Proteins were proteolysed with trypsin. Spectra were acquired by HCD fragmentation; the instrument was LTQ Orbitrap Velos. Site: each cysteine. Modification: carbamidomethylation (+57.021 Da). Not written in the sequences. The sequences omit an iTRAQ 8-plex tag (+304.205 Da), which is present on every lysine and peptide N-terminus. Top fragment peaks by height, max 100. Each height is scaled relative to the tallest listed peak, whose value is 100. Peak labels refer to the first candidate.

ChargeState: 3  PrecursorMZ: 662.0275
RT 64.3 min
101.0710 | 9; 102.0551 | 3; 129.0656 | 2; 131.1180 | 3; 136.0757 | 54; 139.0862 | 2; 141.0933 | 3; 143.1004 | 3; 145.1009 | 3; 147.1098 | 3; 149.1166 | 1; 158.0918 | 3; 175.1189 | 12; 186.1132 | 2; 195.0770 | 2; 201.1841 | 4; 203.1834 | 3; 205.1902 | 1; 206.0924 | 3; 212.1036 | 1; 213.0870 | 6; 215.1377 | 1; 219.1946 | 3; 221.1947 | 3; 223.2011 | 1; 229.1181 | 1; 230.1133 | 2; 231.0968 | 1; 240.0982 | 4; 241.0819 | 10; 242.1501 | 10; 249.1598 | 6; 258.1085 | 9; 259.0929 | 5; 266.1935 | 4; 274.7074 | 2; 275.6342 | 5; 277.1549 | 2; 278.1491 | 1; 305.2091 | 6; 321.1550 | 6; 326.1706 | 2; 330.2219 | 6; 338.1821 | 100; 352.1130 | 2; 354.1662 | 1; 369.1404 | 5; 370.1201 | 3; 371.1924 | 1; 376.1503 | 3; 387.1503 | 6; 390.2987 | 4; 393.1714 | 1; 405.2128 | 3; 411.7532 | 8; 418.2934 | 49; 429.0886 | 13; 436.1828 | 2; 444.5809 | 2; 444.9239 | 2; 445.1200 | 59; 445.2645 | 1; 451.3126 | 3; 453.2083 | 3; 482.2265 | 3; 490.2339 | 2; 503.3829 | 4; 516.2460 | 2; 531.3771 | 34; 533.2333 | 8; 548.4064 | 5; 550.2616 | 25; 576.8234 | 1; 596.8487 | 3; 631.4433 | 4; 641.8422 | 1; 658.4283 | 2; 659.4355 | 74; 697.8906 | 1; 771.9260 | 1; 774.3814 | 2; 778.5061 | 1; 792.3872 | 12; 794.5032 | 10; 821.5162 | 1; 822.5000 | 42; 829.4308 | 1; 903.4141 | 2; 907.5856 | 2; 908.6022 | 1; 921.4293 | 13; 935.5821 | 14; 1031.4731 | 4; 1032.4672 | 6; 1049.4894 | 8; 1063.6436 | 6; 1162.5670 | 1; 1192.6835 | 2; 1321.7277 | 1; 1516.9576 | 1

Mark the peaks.
y(1) +R: 175.1189
y(2) +Y: 338.1821
y(3) +D: 453.2083
y(4) +P: 550.2616
y(4) 2+: 275.6342
y(6) +EI: 792.3872
y(7) +E: 921.4293
y(8) +Q: 1049.4894
y(9) +I: 1162.5670
b(1) +L: 418.2934
b(2) +L: 531.3771
b(3) +Q: 659.4355
b(4) +Y: 822.5000
b(5) +I: 935.5821
b(6) +Q: 1063.6436
b(7) +E: 1192.6835
b(8) +E: 1321.7277
y(1)-NH3: 158.0918
y(2)-NH3: 321.1550
y(3)-NH3: 436.1828
y(4)-NH3: 533.2333
y(6)-H2O: 774.3814
y(7)-H2O: 903.4141
y(8)-H2O: 1031.4731
y(8)-NH3: 1032.4672
y(8)-H2O 2+: 516.2460
a(1): 390.2987
a(2): 503.3829
a(3): 631.4433
a(4): 794.5032
a(5): 907.5856
PD internal: 213.0870
QE-CO internal: 230.1133
EE-CO internal: 231.0968
QE-H2O internal: 240.0982
EE-H2O internal: 241.0819
LQ internal: 242.1501
YI-CO internal: 249.1598
QE internal: 258.1085
EE internal: 259.0929
YI internal: 277.1549
IPD internal: 326.1706
QEE-H2O internal: 369.1404
IQE internal: 371.1924
PDY internal: 376.1503
QEE internal: 387.1503
LQY internal: 405.2128
immonium Q: 101.0710
immonium E: 102.0551
immonium Y: 136.0757
intact tag: 305.2091
a(5) isotope: 908.6022

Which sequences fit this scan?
{"LLQYIQEEIPDYR": 0.99}

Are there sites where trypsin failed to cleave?
No.

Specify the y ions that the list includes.
y1, y2, y3, y4, y6, y7, y8 and y9.

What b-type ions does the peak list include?
b1, b2, b3, b4, b5, b6, b7 and b8.